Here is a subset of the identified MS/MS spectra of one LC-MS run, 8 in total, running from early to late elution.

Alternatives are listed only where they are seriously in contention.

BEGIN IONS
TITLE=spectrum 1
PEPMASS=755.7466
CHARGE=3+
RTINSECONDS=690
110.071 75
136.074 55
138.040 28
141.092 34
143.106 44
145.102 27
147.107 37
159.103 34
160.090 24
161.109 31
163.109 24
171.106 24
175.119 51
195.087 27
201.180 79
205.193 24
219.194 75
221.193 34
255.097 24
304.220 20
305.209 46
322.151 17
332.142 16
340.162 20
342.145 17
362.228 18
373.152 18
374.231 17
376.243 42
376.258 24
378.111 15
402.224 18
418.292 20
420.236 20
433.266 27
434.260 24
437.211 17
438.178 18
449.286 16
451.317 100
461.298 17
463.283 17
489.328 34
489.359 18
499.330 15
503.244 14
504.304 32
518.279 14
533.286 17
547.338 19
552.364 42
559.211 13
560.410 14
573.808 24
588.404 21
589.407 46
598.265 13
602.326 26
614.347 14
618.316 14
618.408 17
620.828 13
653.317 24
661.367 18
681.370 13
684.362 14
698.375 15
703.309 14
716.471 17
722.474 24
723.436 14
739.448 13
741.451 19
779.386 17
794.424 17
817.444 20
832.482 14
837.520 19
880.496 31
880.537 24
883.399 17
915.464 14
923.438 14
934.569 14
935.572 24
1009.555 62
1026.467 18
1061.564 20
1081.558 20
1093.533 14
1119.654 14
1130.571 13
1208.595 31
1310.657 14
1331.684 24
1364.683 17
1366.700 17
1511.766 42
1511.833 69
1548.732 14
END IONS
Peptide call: (itraq8)-AIVYEEHGQPDAVTK(itraq8)
How sure: 99%
Labelled peaks:
m/z 110.071: imm. H
m/z 136.074: imm. Y
m/z 376.243: b1
m/z 451.317: y1
m/z 489.328: b2
m/z 552.364: y2
m/z 559.211: internal YEEH
m/z 560.410: a3
m/z 573.808: b7^2+
m/z 588.404: b3
m/z 602.326: b8^2+
m/z 684.362: y10-H2O^2+
m/z 722.474: y4
m/z 880.496: b5
m/z 934.569: y6
m/z 1009.555: b6
m/z 1331.684: b9

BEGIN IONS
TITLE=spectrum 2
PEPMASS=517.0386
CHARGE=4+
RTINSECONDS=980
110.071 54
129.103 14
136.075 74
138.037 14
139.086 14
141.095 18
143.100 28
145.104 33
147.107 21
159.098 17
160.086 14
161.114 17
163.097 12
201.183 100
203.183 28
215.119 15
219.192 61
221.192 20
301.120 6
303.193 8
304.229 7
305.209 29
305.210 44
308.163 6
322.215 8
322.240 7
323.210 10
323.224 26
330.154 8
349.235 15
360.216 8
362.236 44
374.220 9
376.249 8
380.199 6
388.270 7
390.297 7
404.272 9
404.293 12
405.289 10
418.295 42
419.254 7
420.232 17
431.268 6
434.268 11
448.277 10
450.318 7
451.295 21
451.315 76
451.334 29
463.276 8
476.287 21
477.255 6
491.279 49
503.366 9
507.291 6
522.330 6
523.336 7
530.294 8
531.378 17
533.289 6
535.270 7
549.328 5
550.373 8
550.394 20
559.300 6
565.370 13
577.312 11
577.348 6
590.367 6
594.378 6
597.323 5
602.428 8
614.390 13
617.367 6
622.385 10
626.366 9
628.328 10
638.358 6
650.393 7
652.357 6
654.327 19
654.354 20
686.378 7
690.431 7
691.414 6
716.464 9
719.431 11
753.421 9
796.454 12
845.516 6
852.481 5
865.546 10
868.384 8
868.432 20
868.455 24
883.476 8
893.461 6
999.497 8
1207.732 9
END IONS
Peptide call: (itraq8)-LLANEGDTVEPGNK(itraq8)
How sure: 90%
Labelled peaks:
m/z 305.210: cleaved tag
m/z 360.216: y4^2+
m/z 390.297: a1
m/z 418.295: b1
m/z 451.315: y1
m/z 531.378: b2
m/z 565.370: y2
m/z 602.428: b3
m/z 622.385: y3
m/z 716.464: b4
m/z 719.431: y4
m/z 845.516: b5

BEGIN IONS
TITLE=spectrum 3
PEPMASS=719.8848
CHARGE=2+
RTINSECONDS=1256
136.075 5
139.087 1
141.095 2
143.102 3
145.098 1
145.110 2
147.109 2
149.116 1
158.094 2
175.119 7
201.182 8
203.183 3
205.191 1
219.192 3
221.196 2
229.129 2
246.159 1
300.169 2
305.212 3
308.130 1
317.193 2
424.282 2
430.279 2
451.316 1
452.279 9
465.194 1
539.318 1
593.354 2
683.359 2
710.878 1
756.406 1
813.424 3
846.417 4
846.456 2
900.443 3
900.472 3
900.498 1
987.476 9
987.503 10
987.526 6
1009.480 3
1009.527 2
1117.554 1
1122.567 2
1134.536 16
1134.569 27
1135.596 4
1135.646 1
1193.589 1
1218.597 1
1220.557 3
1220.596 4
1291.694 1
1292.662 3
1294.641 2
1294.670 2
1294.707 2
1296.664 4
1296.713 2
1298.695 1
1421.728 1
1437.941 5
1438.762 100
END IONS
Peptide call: (itraq8)-FSSGYYLAAR
How sure: 99%
Labelled peaks:
m/z 136.075: imm. Y
m/z 158.094: y1-NH3
m/z 175.119: y1
m/z 229.129: y2-NH3
m/z 246.159: y2
m/z 300.169: y3-NH3
m/z 305.212: cleaved tag
m/z 317.193: y3
m/z 424.282: a1
m/z 430.279: y4
m/z 452.279: b1
m/z 539.318: b2
m/z 683.359: b4
m/z 710.878: prec-H2O^2+
m/z 756.406: y6
m/z 813.424: y7
m/z 846.417: b5
m/z 900.443: y8
m/z 987.476: y9
m/z 1009.480: b6
m/z 1122.567: b7
m/z 1438.762: prec

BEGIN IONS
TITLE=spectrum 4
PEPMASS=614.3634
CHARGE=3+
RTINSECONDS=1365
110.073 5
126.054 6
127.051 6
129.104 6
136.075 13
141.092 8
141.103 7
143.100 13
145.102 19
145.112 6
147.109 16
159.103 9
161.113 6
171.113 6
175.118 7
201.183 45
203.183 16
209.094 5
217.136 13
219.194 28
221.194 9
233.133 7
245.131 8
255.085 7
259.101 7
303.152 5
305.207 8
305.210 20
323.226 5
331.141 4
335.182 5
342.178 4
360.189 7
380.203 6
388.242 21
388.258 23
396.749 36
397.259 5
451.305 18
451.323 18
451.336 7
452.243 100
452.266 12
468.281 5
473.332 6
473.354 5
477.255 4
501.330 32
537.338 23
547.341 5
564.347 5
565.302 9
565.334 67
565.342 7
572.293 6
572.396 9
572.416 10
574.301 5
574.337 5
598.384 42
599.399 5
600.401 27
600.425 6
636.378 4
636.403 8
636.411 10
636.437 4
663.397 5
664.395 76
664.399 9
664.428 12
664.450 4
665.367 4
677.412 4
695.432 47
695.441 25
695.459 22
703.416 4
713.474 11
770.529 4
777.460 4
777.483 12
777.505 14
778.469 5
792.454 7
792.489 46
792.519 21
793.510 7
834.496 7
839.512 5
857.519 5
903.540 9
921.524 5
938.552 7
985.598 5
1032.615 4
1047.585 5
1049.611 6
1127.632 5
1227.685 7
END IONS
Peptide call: (itraq8)-M(ox)LVIGSQPPFK(itraq8)
How sure: 99%
Labelled peaks:
m/z 305.210: cleaved tag
m/z 342.178: internal PPF
m/z 388.242: y4-NH3^2+
m/z 396.749: y4^2+
m/z 451.323: y1
m/z 452.243: b1
m/z 452.266: y5-NH3^2+
m/z 501.330: b2-CH4SO
m/z 537.338: a2
m/z 565.334: b2
m/z 598.384: y2
m/z 600.401: b3-CH4SO
m/z 636.403: a3
m/z 664.399: b3
m/z 695.432: y10^2+
m/z 695.441: y3
m/z 777.483: b4
m/z 792.489: y4
m/z 834.496: b5
m/z 903.540: b6-H2O
m/z 921.524: b6
m/z 985.598: b7-CH4SO
m/z 1047.585: y7-NH3
m/z 1049.611: b7

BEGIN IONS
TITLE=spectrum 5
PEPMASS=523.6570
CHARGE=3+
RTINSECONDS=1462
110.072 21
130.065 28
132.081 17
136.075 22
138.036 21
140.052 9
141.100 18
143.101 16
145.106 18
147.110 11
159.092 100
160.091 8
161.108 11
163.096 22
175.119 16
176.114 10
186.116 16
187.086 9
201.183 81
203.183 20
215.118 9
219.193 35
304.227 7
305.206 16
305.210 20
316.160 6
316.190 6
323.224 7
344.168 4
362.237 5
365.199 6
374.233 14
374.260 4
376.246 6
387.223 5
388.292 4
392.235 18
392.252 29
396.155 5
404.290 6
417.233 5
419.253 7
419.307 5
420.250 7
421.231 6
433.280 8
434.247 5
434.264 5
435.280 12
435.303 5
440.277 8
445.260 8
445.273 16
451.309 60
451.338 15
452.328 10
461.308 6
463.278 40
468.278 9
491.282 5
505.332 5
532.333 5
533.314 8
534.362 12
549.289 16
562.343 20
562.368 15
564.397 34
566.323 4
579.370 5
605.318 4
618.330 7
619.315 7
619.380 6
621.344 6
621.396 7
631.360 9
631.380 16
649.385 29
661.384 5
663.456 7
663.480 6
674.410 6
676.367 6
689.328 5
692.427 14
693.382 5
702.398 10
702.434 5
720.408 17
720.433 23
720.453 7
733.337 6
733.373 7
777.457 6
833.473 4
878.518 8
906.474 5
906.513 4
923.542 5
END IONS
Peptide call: (itraq8)-SAVSAWVIK(itraq8)
How sure: 99%
Labelled peaks:
m/z 159.092: imm. W
m/z 305.210: cleaved tag
m/z 392.252: b1
m/z 435.280: a2
m/z 445.273: b2-H2O
m/z 451.309: y1
m/z 463.278: b2
m/z 534.362: a3
m/z 562.343: b3
m/z 564.397: y2
m/z 631.380: b4-H2O
m/z 649.385: b4
m/z 663.480: y3
m/z 702.398: b5-H2O
m/z 720.408: b5
m/z 906.513: b6

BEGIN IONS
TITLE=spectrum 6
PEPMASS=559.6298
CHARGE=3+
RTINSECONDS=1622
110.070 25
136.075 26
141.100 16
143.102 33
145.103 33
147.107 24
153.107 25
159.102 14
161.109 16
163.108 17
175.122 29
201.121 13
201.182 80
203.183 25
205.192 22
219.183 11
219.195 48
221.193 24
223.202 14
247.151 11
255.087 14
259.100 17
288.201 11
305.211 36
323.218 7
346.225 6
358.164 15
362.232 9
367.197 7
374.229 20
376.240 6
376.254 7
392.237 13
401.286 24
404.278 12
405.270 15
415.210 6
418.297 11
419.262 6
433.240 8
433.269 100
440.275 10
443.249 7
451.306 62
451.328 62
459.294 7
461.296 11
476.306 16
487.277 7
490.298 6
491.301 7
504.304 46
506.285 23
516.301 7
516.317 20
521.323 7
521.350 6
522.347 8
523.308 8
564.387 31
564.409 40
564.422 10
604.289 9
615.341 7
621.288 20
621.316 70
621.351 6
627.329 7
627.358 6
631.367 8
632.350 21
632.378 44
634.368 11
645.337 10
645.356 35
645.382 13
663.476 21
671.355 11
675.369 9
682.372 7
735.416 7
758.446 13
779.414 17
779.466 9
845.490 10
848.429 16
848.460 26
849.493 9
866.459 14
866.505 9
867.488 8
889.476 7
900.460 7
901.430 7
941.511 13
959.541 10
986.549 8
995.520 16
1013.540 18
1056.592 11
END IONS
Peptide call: (itraq8)-SNDPNSLEDILR
How sure: 90%
Labelled peaks:
m/z 288.201: y2
m/z 305.211: cleaved tag
m/z 392.237: b1
m/z 401.286: y3
m/z 506.285: b2
m/z 516.317: y4
m/z 604.289: b3-NH3
m/z 621.316: b3
m/z 627.358: y5-H2O
m/z 645.356: y5
m/z 758.446: y6
m/z 901.430: b6-H2O
m/z 941.511: y8-H2O

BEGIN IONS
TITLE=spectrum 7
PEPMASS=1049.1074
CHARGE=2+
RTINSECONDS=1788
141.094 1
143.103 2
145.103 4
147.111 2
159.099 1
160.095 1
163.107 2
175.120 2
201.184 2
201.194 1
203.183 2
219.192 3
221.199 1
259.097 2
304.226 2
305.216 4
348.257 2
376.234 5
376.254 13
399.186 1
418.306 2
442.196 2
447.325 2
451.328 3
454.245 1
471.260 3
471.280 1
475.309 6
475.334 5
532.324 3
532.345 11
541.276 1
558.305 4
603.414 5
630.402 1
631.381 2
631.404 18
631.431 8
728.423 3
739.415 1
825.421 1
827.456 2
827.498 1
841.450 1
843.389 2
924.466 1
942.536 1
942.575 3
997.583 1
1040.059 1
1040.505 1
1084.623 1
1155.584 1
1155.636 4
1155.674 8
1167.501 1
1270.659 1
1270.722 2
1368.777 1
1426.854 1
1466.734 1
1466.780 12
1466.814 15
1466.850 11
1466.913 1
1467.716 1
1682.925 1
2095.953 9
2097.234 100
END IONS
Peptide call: (itraq8)-AVGVPVDASGLVGISPAQR
How sure: 99%
Labelled peaks:
m/z 175.120: y1
m/z 348.257: a1
m/z 376.254: b1
m/z 447.325: a2
m/z 454.245: y4-NH3
m/z 471.260: y4
m/z 475.309: b2
m/z 532.345: b3
m/z 541.276: y5-NH3
m/z 558.305: y5
m/z 603.414: a4
m/z 631.404: b4
m/z 942.575: b7
m/z 997.583: y10
m/z 1084.623: y11
m/z 1155.636: y12
m/z 1270.659: y13
m/z 1270.722: b11
m/z 1466.780: y15

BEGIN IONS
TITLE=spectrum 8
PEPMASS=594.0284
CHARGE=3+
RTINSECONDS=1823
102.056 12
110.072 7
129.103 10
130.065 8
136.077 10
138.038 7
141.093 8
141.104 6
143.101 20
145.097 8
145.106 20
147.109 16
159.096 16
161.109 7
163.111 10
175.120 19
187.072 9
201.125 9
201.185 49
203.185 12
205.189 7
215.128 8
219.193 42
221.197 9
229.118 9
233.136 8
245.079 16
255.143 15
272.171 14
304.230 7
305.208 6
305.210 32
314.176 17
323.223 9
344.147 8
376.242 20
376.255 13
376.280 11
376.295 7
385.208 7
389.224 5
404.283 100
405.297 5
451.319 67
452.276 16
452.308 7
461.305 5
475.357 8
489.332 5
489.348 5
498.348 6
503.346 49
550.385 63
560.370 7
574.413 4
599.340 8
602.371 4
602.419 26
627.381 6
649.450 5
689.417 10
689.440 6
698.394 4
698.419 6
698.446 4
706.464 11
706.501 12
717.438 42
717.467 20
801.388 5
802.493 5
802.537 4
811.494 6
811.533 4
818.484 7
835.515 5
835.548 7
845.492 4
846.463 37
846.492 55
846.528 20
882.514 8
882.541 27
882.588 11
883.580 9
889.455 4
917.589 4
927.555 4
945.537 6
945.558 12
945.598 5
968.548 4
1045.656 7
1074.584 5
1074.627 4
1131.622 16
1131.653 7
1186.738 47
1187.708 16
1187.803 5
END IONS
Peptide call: (itraq8)-VVVDEVEGVVK(itraq8)
How sure: 99%
Labelled peaks:
m/z 102.056: imm. E
m/z 305.210: cleaved tag
m/z 344.147: internal VDE
m/z 376.280: a1
m/z 385.208: internal VEGV
m/z 404.283: b1
m/z 451.319: y1
m/z 475.357: a2
m/z 503.346: b2
m/z 550.385: y2
m/z 574.413: a3
m/z 602.419: b3
m/z 649.450: y3
m/z 689.440: y4-NH3
m/z 706.464: y4
m/z 717.438: b4
m/z 818.484: y5-NH3
m/z 835.515: y5
m/z 846.492: b5
m/z 927.555: b6-H2O
m/z 945.558: b6
m/z 1074.584: b7
m/z 1131.622: b8
Further peaks fit a co-eluting peptide: (itraq8)-AIAELIPR, 2+, precursor 593.88. Ions: y1 175.120, y2 272.171, b2 489.332, b3 560.370, y5 627.381, y6 698.419, b5 802.493

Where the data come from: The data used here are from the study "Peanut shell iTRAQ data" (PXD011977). Organism(s): Arachis hypogaea. Sample details: run type: fraction series; material: shell; extract: high-pH reversed-phase peptide fraction; itraq channels: mixed treatment conditions. Digestion enzyme: trypsin. The instrument in this experiment was TripleTOF 5600.